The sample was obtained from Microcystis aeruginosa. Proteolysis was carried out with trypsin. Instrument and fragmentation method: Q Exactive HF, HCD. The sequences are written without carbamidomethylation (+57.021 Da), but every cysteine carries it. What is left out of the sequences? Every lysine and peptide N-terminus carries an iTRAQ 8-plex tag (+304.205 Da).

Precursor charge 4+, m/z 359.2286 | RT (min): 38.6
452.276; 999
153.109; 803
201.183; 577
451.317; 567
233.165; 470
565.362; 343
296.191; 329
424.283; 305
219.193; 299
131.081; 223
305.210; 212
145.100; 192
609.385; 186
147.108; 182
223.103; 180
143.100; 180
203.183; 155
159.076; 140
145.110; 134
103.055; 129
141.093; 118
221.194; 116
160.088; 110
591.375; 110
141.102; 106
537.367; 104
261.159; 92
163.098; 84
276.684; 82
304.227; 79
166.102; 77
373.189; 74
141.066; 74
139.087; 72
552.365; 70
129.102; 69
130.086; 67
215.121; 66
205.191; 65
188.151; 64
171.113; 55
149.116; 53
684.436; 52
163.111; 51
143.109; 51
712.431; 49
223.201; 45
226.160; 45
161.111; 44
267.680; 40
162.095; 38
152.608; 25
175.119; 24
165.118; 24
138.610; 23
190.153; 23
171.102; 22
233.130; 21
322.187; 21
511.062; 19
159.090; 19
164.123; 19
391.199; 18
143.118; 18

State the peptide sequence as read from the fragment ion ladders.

The precursor, m/z 359.2286 with charge state 4+, has neutral mass 1432.885 Da.

y fragments, read from the C-terminus, starting with one water and one proton (19.018):
y1 451.317: +432.299 = K(+304.21)
y2 552.365: +101.048 = T
y3 609.385: +57.020 = G
Final y -> MH+: 824.51 = a gap, left open

b series, N-terminal end first, starting from the mass of a proton (1.007):
b1 452.276: +451.269 = F with the terminal +304.21
b2 565.362: +113.086 = L/I
b3 712.431: +147.069 = F

Between the cleavages of b 712.431 and y 609.385, by the precursor mass: 113.08 = L/I

Assigned peptide FLFIGTK, theoretical mass 1432.890 Da. These steps cannot tell L from I.

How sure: near certain, 98%
Peak assignments: 226.160 -> y1^2+, 267.680 -> y2-H2O^2+, 276.684 -> y2^2+, 296.191 -> y3-H2O^2+, 305.210 -> tag ion, 424.283 -> a1, 451.317 -> y1, 452.276 -> b1, 537.367 -> a2, 552.365 -> y2, 565.362 -> b2, 591.375 -> y3-H2O, 609.385 -> y3, 684.436 -> a3, 712.431 -> b3